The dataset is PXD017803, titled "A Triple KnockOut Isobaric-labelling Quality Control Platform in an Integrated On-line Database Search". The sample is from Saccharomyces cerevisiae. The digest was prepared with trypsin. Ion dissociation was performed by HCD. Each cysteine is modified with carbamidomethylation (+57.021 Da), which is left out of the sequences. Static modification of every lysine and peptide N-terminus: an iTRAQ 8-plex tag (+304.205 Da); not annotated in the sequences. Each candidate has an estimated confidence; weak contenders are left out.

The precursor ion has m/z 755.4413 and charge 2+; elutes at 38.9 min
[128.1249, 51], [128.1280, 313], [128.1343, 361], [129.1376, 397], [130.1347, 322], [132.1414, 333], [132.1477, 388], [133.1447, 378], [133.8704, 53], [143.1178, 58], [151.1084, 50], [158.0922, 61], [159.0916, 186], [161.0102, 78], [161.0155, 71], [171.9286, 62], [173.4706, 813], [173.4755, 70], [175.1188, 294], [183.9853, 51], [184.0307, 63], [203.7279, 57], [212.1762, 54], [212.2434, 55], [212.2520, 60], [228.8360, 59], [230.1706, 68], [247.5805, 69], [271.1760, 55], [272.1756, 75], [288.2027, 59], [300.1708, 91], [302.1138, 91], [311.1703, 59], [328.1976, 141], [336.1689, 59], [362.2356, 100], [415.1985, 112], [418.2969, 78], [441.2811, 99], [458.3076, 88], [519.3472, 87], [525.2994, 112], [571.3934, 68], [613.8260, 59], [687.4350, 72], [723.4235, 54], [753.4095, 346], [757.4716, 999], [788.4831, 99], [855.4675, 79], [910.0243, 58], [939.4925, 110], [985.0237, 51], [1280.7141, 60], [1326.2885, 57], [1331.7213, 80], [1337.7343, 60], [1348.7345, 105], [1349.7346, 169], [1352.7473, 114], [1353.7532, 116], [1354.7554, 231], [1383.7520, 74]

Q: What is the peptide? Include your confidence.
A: GYLDWLLGLR
Reliability: almost certain, 99%

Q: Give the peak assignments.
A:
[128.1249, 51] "?", [128.1280, 313] "?", [128.1343, 361] "?", [129.1376, 397] "?", [130.1347, 322] "?", [132.1414, 333] "?", [132.1477, 388] "?", [133.1447, 378] "?", [133.8704, 53] "?", [143.1178, 58] "?", [151.1084, 50] "?", [158.0922, 61] "y1-NH3", [159.0916, 186] "imm W", [161.0102, 78] "?", [161.0155, 71] "?", [171.9286, 62] "?", [173.4706, 813] "?", [173.4755, 70] "?", [175.1188, 294] "y1", [183.9853, 51] "?", [184.0307, 63] "?", [203.7279, 57] "?", [212.1762, 54] "?", [212.2434, 55] "?", [212.2520, 60] "?", [228.8360, 59] "?", [230.1706, 68] "?", [247.5805, 69] "?", [271.1760, 55] "y2-NH3", [272.1756, 75] "?", [288.2027, 59] "y2", [300.1708, 91] "?", [302.1138, 91] "?", [311.1703, 59] "?", [328.1976, 141] "y3-NH3", [336.1689, 59] "?", [362.2356, 100] "b1", [415.1985, 112] "internal LDW", [418.2969, 78] "?", [441.2811, 99] "y4-NH3", [458.3076, 88] "y4", [519.3472, 87] "?", [525.2994, 112] "b2", [571.3934, 68] "y5", [613.8260, 59] "?", [687.4350, 72] "?", [723.4235, 54] "?", [753.4095, 346] "b4", [757.4716, 999] "y6", [788.4831, 99] "?", [855.4675, 79] "y7-NH3", [910.0243, 58] "?", [939.4925, 110] "b5", [985.0237, 51] "?", [1280.7141, 60] "?", [1326.2885, 57] "?", [1331.7213, 80] "?", [1337.7343, 60] "?", [1348.7345, 105] "?", [1349.7346, 169] "?", [1352.7473, 114] "?", [1353.7532, 116] "?", [1354.7554, 231] "?", [1383.7520, 74] "?"

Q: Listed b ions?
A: b1, b2, b4 and b5.

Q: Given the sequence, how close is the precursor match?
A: The theoretical m/z is 755.4402, which gives an error of +1.5 ppm.

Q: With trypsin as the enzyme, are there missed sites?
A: Missed sites: 0.